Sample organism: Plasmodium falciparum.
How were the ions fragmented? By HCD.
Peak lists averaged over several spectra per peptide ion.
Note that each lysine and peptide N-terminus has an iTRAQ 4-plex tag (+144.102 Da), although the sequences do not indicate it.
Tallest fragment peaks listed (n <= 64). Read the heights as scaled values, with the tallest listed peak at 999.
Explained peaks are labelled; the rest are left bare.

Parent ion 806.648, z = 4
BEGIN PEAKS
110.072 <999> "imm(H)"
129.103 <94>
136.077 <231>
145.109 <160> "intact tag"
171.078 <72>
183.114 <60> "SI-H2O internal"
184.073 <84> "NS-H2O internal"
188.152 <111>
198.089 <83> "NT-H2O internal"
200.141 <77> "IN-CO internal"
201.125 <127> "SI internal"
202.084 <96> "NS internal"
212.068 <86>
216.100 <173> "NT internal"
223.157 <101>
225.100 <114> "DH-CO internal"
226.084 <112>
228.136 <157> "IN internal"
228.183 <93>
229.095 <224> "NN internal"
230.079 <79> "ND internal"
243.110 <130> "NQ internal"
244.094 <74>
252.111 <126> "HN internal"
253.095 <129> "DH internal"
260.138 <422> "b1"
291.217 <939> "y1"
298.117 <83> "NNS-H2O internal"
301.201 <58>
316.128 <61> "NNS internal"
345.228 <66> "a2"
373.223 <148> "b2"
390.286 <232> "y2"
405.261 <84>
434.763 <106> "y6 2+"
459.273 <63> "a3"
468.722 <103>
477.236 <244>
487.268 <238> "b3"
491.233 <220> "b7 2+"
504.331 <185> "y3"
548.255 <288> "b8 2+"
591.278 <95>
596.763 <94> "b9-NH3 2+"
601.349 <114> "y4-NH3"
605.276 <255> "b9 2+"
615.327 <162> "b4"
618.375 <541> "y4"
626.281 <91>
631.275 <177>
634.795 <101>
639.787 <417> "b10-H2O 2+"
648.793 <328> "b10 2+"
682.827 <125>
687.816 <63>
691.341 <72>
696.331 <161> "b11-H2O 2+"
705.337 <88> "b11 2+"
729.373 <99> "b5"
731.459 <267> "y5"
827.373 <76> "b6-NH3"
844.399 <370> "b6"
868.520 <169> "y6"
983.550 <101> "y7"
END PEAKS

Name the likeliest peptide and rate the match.
- DINQNDHNNSIINTNQNFDHINNVK	near certain

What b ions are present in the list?
b1, b2, b3, b4, b5, b6, b7, b8, b9, b10 and b11.

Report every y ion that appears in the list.
y1, y2, y3, y4, y5, y6 and y7.

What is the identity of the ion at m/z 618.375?
m/z 618.375: y4, the last 4 residues (NNVK), charge 1+.